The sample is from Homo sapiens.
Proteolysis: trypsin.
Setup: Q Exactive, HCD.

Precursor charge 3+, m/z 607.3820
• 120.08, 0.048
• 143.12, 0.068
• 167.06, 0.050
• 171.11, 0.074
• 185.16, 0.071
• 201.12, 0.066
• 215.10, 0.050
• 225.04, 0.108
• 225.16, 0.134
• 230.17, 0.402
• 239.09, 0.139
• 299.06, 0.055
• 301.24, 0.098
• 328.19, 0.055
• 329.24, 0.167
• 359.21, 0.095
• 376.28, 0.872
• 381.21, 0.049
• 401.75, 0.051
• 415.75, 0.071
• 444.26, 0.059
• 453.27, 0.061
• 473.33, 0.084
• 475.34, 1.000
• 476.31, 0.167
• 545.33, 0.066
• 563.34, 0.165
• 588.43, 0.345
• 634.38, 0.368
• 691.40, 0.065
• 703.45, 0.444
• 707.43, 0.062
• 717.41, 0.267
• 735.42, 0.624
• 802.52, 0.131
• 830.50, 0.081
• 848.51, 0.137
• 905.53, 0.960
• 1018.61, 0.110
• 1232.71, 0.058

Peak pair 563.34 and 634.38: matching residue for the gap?
The gap equals 71.04 and corresponds to alanine (A), which has a residue mass of 71.04.

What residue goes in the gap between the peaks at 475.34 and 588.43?
Spacing 113.09 -> leucine or isoleucine (L/I), residue mass 113.08.

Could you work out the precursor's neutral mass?
The value is 1819.124 Da, the product of (m/z − 1.00728) and 3.

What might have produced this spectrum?
[TMT6plex]-VFSATLGLVDIVK[TMT6plex]
Confidence: confident

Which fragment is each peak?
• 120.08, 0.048 imm(F)
• 143.12, 0.068 internal-LG-CO
• 167.06, 0.050 none
• 171.11, 0.074 internal-LG
• 185.16, 0.071 none
• 201.12, 0.066 none
• 215.10, 0.050 internal-VD
• 225.04, 0.108 none
• 225.16, 0.134 none
• 230.17, 0.402 cleaved tag
• 239.09, 0.139 none
• 299.06, 0.055 none
• 301.24, 0.098 a1
• 328.19, 0.055 internal-LVD
• 329.24, 0.167 b1
• 359.21, 0.095 none
• 376.28, 0.872 y1
• 381.21, 0.049 none
• 401.75, 0.051 none
• 415.75, 0.071 none
• 444.26, 0.059 none
• 453.27, 0.061 none
• 473.33, 0.084 none
• 475.34, 1.000 y2
• 476.31, 0.167 none
• 545.33, 0.066 b3-H2O
• 563.34, 0.165 b3
• 588.43, 0.345 y3
• 634.38, 0.368 b4
• 691.40, 0.065 none
• 703.45, 0.444 y4
• 707.43, 0.062 a5
• 717.41, 0.267 b5-H2O
• 735.42, 0.624 b5
• 802.52, 0.131 y5
• 830.50, 0.081 b6-H2O
• 848.51, 0.137 b6
• 905.53, 0.960 b7
• 1018.61, 0.110 b8
• 1232.71, 0.058 b10

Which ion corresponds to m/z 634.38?
m/z 634.38 is assigned as b4, that is, the first 4 residues (VFSA), charge 1+.

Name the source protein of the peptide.
Poly [ADP-ribose] polymerase 1 (PARP1, P09874), residues 552 to 564.

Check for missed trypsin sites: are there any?
The peptide contains none.